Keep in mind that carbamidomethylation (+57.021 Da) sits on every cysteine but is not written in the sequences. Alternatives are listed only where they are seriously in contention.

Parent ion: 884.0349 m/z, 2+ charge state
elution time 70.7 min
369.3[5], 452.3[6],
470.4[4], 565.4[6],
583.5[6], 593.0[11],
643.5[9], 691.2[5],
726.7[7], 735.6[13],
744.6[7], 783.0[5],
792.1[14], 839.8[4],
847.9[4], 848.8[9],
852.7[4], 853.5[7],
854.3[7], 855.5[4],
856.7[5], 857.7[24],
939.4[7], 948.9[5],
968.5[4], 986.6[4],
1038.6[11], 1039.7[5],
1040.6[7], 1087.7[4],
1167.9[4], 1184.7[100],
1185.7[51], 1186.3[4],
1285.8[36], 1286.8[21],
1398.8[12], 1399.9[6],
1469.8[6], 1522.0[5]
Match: ALLALTPTLEKLQEVK
Confidence in the match: 0.99
Next best: none in contention
Modified residues: none | Chemical formula: C81H143N19O24 | Matched intensity: 73% | Bond coverage: 10 of 15 | Protein match: hexokinase (HK3, A0A8V0Y5M6) | Residues: 162-177 | Species: Gallus gallus
What each peak is: {"744.6": "y6", "986.6": "y8", "1087.7": "y9", "1184.7": "y10", "593.0": "y10++", "1285.8": "y11", "643.5": "y11++", "1398.8": "y12", "1469.8": "y13", "735.6": "y13++", "792.1": "y14++", "848.8": "y15++", "369.3": "b4", "583.5": "b6", "1522.0": "b14", "968.5": "y8-H2O", "783.0": "y14-H2O++", "565.4": "b6-H2O", "1185.7": "y10 isotope", "1286.8": "y11 isotope", "1399.9": "y12 isotope"}

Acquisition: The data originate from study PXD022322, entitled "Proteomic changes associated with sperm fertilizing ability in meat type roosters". The biological material was derived from Gallus gallus. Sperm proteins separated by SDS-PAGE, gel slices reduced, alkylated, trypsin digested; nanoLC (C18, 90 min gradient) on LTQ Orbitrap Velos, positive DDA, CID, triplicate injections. Sample details: material: spermatozoa. Digestion enzyme: trypsin. Acquired on LTQ Orbitrap Velos. Expect fragment mass errors of up to 0.5 m/z.